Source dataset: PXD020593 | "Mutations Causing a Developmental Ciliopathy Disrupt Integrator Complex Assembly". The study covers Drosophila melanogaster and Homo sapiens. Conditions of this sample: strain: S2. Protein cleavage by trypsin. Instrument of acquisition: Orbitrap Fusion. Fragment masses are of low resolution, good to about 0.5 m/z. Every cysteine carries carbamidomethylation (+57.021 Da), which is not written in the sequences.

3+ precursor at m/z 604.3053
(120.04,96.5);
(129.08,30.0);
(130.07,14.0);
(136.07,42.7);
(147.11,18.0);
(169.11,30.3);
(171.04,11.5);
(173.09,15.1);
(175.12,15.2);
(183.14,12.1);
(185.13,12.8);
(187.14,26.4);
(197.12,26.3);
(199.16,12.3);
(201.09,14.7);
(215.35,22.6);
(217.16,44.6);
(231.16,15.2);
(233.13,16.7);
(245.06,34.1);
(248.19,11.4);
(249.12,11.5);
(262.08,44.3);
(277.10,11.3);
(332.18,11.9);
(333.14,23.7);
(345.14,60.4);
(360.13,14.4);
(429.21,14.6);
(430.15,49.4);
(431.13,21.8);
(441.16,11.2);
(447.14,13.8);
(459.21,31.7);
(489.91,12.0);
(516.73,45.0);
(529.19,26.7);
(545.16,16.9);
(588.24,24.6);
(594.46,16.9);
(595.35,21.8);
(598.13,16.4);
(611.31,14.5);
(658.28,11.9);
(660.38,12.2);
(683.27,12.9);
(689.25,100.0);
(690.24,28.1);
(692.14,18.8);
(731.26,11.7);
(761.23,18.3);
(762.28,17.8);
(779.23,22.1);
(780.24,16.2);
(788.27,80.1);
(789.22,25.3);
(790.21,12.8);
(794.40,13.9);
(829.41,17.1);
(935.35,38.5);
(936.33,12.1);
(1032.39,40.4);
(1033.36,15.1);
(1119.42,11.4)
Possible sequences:
1) FNAPVYSPFVTENPTK (confident)
Monoisotopic mass: 1809.8938 Da; Mass error: +0.2 ppm; Bond coverage: 14 of 15; Precursor neutral mass: 1809.894 Da; Residues the ladder does not order: F1-N2
Labelled peaks: 689.25 is y6; 120.04 is immonium F; 788.27 is y7; 345.14 is y3; 430.15 is b4; 516.73 is y9(2+); 262.08 is b2; 136.07 is immonium Y; 1032.39 is y9; 935.35 is y8; 245.06 is b2-NH3; 459.21 is y4; 129.08 is y1-H2O; 690.24 is y6 iso1; 529.19 is b5; 789.22 is y7 iso1; 588.24 is y5; 333.14 is b3; 779.23 is b7; 692.14 is b6; 761.23 is b7-H2O; 147.11 is y1; 173.09 is y3(2+); 1033.36 is y9 iso1; 936.33 is y8 iso1; 248.19 is y2; 1119.42 is y10; 441.16 is y4-H2O